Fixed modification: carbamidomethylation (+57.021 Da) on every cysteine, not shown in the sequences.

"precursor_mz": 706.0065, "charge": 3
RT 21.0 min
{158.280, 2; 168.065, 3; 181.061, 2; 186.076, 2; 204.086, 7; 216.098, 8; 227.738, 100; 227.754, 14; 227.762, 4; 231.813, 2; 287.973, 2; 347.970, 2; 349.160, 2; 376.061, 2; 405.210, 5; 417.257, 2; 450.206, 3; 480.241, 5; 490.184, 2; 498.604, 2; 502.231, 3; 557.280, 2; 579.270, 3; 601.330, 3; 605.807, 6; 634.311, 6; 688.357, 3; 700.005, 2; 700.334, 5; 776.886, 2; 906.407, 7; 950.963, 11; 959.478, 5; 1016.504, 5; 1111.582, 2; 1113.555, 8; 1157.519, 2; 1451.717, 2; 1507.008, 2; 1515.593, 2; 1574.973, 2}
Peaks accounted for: 405.210 = y4, 601.330 = y6, 688.357 = y7, 959.478 = y10, 480.241 = y10 2+, 1016.504 = y11, 1113.555 = y12, 557.280 = y12 2+, 605.807 = y13 2+, 634.311 = y14 2+, 1451.717 = y16, 776.886 = y17 2+, 950.963 = y20 2+, 216.098 = b2, 906.407 = b9, 502.231 = b10 2+, 1157.519 = b12, 579.270 = b12 2+, 700.005 = p-H2O 3+, 700.334 = p-NH3 3+, 349.160 = internal-PNH, 450.206 = internal-PNHT
Peptide candidates:
* SQPNHTPSGPPGPSSSPVSNGK, probability 0.99
Chemical formula: C88H138N28O33; Calculated monoisotopic mass: 2114.9981 Da; Intensity explained: 39%; Backbone bonds with an ion: 11 of 21; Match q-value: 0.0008

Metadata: Proteins were cut into peptides with trypsin. Ions fragmented via HCD.